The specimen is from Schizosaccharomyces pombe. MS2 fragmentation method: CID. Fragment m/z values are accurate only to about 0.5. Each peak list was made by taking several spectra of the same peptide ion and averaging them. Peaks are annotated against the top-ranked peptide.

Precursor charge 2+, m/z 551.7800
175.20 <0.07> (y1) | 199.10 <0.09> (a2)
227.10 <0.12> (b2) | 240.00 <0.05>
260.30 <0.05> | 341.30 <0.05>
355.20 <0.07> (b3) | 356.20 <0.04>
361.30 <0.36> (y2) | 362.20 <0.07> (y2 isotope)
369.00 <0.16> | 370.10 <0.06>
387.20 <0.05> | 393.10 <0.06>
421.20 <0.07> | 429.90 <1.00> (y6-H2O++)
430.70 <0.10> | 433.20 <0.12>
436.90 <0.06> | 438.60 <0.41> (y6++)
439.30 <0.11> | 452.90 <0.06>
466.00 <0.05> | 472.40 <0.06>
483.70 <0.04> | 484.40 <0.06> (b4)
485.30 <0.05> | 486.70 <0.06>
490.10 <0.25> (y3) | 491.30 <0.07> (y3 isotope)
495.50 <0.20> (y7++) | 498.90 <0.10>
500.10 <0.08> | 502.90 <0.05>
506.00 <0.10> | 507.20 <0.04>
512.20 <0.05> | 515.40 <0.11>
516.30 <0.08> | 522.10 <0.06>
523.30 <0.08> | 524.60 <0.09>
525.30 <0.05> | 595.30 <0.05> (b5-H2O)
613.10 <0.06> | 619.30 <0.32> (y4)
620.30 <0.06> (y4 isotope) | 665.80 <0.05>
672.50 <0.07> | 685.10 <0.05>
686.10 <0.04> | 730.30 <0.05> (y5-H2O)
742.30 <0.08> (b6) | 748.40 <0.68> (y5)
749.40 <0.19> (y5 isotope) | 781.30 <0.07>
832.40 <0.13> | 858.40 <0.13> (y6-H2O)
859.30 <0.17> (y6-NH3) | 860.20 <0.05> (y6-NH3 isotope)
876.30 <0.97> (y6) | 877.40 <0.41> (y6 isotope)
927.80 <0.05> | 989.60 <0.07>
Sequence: ILQEEEWR
Probability correct: 99%
Theoretical neutral mass: 1101.5455 Da